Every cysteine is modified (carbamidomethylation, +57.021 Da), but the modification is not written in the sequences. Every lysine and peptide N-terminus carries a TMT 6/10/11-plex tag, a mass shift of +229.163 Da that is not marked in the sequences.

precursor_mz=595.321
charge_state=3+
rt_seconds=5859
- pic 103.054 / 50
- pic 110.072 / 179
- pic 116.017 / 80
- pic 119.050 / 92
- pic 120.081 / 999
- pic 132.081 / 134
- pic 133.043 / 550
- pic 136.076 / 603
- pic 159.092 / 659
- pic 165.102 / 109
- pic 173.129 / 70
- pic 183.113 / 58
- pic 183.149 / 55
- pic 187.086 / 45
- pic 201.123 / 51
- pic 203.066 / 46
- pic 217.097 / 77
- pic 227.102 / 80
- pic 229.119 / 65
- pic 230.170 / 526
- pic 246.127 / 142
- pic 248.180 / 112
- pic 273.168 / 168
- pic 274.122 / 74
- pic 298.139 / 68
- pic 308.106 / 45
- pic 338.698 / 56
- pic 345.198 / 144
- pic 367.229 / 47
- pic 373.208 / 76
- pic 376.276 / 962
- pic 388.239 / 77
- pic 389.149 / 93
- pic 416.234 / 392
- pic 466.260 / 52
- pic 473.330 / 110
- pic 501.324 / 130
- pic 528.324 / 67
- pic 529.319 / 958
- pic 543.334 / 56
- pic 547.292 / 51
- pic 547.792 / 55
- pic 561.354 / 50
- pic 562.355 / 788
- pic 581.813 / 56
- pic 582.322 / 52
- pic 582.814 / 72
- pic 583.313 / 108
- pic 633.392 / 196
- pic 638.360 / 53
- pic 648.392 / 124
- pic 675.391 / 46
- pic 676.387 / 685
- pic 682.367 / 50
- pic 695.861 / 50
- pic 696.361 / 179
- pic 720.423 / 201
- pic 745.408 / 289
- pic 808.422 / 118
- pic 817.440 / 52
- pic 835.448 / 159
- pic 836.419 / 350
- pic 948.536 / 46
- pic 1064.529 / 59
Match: N(deam)ALFCLDSAWK (99%)
Mods: deamidation on N1
Molecular formula: C76[13C]8H128N16[15N]2O22S
Theoretical neutral mass: 1782.9380 Da
Share of listed intensity explained: 73%
Backbone bonds with an ion: 10 of 10
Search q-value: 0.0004
Protein: Alpha-2-macroglobulin (A2M, Q7SIH1)
Observed mass: 1782.941 Da
Order not shown by the fragments: none
Identified fragments:
- Imm-F, 120.081
- Imm-C(cam), 133.043
- Imm-W, 159.092
- internal LD-CO, 201.123
- internal DS, 203.066
- internal LD, 229.119
- cleaved tag, 230.170
- internal CL-CO, 246.127
- y2-NH3^2+, 273.168
- internal CL, 274.122
- internal FC, 308.106
- b1, 345.198
- y1, 376.276
- a2, 388.239
- internal CLD, 389.149
- b2, 416.234
- y6-NH3^2+, 466.260
- a3, 501.324
- b3, 529.319
- y2, 562.355
- y3, 633.392
- a4, 648.392
- b4, 676.387
- y4, 720.423
- a5, 808.422
- y5-H2O, 817.440
- y5, 835.448
- b5, 836.419
- y6, 948.536
- b7, 1064.529

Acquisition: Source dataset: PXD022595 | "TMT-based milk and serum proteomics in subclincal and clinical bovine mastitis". Source organism: Bos taurus. Recorded for this sample: material: serum. Protease: trypsin. The measurements were made on Q Exactive.